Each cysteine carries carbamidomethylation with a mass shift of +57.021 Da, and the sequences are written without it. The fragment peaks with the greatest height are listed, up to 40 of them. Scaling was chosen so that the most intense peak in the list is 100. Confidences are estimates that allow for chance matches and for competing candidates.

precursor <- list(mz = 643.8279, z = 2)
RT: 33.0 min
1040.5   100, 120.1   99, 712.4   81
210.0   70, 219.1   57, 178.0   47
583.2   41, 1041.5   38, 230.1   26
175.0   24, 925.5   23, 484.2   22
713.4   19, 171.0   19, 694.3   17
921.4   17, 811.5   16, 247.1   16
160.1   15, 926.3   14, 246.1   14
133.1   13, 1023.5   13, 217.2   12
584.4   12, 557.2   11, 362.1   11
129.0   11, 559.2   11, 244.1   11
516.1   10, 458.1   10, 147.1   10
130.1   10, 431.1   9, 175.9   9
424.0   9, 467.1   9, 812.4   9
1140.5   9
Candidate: FVDNVEVHTAR
Posterior probability: 0.99
Runners-up: nothing close
Mods: none
Formula: C56H87N17O18
Theoretical neutral mass: 1285.6415 Da
Precursor error: -0.2 ppm
Neutral mass: 1285.641 Da
Order not fixed by the main ion series: F1-V2, H8-T9
Assignments:
175.0  y1
219.1  a2
246.1  y2
247.1  b2
362.1  b3
458.1  b4-H2O
484.2  y4
583.2  y5
584.4  y5 isotope
694.3  y6-H2O
712.4  y6
713.4  y6 isotope
811.5  y7
812.4  y7 isotope
925.5  y8
1023.5  b9-H2O or y9-NH3
1040.5  y9

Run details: Proteolysis was carried out with trypsin. Precursor fragmentation: HCD. Low-resolution MS/MS; allow 0.5 m/z on fragment masses.